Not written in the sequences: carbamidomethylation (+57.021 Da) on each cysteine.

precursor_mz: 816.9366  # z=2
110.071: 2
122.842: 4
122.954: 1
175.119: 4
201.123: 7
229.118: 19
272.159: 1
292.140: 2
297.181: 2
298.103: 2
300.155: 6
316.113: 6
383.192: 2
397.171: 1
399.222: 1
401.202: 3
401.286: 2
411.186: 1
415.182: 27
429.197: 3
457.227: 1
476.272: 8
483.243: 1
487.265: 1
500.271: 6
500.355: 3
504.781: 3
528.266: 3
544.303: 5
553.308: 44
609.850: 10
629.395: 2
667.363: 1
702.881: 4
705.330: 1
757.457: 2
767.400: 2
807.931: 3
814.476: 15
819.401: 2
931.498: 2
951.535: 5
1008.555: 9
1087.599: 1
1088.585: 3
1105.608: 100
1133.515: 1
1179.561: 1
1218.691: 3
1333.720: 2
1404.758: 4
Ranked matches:
1) VEADIPGHGQEVLIR (prob. 99%)
Modifications: none | Calculated mass: 1631.8631 Da | Mass error: -2.7 ppm | From protein: Myoglobin (MB, P02144)
Peak identities:
110.071  immonium H
175.119  y1
201.123  a2
229.118  b2
272.159  a3
292.140  internal PGH
298.103  internal EAD-18
300.155  b3
316.113  internal EAD
383.192  internal DIPG
397.171  b4-18
401.286  y3
415.182  b4
429.197  internal EADI
476.272  y8^2
500.271  a5
500.355  y4
504.781  y9^2
528.266  b5
544.303  y10-18^2
553.308  y10^2
609.850  y11^2
629.395  y5
667.363  y12^2
702.881  y13^2
757.457  y6
767.400  y14^2
807.931  parent-18^2
814.476  y7
819.401  b8
951.535  y8
1008.555  y9
1087.599  y10-18
1088.585  y10-17
1105.608  y10
1133.515  b11
1218.691  y11
1333.720  y12
1404.758  y13

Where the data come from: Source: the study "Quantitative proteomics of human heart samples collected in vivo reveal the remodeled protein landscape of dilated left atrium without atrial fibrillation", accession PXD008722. Derived from Homo sapiens. Proteolysis: trypsin. The instrument in this experiment was Q Exactive; ions were fragmented by HCD.